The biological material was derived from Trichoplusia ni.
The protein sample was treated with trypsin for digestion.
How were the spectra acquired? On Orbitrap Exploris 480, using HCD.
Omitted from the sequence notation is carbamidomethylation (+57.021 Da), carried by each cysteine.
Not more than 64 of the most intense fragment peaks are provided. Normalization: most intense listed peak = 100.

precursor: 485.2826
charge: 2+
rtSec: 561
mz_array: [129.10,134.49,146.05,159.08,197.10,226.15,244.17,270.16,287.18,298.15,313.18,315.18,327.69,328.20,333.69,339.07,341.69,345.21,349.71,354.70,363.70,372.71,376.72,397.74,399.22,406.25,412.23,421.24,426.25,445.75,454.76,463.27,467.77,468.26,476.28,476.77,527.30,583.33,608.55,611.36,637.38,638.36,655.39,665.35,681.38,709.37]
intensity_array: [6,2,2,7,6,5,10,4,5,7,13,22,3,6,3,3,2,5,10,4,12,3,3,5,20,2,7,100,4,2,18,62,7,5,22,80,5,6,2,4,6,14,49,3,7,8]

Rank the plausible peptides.
#1 TGRPGRTPK | probable, 95%

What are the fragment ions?
244.17 (y2), 345.21 (y3), 655.39 (y6), 328.20 (y6++), 406.25 (y7++), 159.08 (b2), 315.18 (b3), 412.23 (b4), 313.18 (b6++), 363.70 (b7++), 129.10 (y1-H2O), 226.15 (y2-H2O), 637.38 (y6-H2O), 638.36 (y6-NH3), 397.74 (y7-NH3++), 426.25 (y8-NH3++), 298.15 (b3-NH3), 709.37 (b7-NH3), 354.70 (b7-H2O++), 287.18 (a3), 476.28 (parent-H2O++), 476.77 (parent-NH3++)

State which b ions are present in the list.
b2, b3, b4, b6 and b7.

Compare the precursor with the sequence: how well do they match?
Error in ppm: -0.9 (calculated m/z 485.2831).

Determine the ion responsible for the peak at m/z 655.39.
m/z 655.39: y6, the last 6 residues (PGRTPK), charge 1+.